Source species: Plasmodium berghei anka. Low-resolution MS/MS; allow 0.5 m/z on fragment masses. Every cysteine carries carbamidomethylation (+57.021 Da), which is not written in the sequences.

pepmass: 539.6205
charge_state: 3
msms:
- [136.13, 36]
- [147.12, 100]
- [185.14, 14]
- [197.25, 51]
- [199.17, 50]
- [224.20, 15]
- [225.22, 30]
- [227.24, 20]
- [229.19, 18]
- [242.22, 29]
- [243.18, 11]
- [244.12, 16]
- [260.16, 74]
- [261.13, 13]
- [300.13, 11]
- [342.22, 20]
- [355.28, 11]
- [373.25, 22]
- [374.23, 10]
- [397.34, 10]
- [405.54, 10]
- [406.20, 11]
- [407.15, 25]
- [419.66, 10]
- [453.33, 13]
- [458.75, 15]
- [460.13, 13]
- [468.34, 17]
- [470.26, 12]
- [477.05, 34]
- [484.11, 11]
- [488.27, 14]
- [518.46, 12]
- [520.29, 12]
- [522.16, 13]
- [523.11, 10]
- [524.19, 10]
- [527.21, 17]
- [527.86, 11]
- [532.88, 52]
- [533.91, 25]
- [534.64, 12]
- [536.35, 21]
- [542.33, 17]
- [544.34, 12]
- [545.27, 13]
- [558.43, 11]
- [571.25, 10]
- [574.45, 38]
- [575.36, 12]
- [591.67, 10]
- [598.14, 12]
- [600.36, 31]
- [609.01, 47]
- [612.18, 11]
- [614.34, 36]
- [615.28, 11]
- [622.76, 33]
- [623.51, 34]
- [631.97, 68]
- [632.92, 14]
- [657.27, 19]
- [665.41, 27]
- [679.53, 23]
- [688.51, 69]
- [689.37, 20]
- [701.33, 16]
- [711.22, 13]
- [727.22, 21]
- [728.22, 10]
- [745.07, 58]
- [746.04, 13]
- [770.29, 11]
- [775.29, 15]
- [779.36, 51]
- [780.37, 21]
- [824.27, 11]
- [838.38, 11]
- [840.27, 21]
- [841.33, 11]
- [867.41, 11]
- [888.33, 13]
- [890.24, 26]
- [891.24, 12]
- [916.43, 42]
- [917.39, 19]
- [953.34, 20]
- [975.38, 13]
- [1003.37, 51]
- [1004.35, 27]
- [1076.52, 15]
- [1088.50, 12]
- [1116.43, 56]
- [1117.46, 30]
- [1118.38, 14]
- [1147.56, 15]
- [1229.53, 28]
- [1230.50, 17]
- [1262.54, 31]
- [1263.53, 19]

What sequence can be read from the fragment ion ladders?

Taking the precursor at m/z 539.6205 with its charge of 3+, we get a neutral mass of 1615.840 Da.

From the C-terminus, the y series, with water plus one proton (19.018) as its origin:
y1 147.12: +128.10 = K/Q
y2 260.16: +113.04 = L/I
y3 373.25: +113.09 = L/I
y4 536.35: +163.10 = Y
y5 665.41: +129.06 = E
y6 779.36: +113.95 = N
y7 916.43: +137.07 = H
y8 1076.52: +160.09 = C(+57.02)
y9 1147.56: +71.04 = A
y10 1262.54: +114.98 = D
Intact peptide (MH+) less the final y ion: 354.31 = an open gap

From a start of one proton (1.007), the b ions read from the N-terminal end:
b(n) 355.28: +354.27 = an open gap
b(n) 470.26: +114.98 = D
b(n) 701.33: +231.07 = a gap consistent with A + C(+57.02)
b(n) 838.38: +137.05 = H

So far the sequence reads <354.27>DACHNEYLL(K/Q), with masses in place of the unread parts. L stands for leucine or isoleucine, which have the same mass.

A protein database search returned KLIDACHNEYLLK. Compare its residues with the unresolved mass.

- KLI: calculated 354.263, observed 354.27
The peptide's calculated mass is 1615.839 Da.

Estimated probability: 0.99
Annotated peaks: {"136.13": "imm. Y", "147.12": "y1", "242.22": "b2 or y2-18", "260.16": "y2", "355.28": "b3", "373.25": "y3", "419.66": "b7^2", "458.75": "y7^2", "470.26": "b4", "477.05": "b8^2", "536.35": "y4", "574.45": "y9^2", "622.76": "b10^2", "631.97": "y10^2", "665.41": "y5", "679.53": "b11^2 or y11-18^2", "688.51": "y11^2", "701.33": "b6", "745.07": "y12^2", "779.36": "y6", "780.37": "y6 iso1", "838.38": "b7", "916.43": "y7", "917.39": "y7 iso1", "1076.52": "y8", "1147.56": "y9", "1262.54": "y10", "1263.53": "y10 iso1"}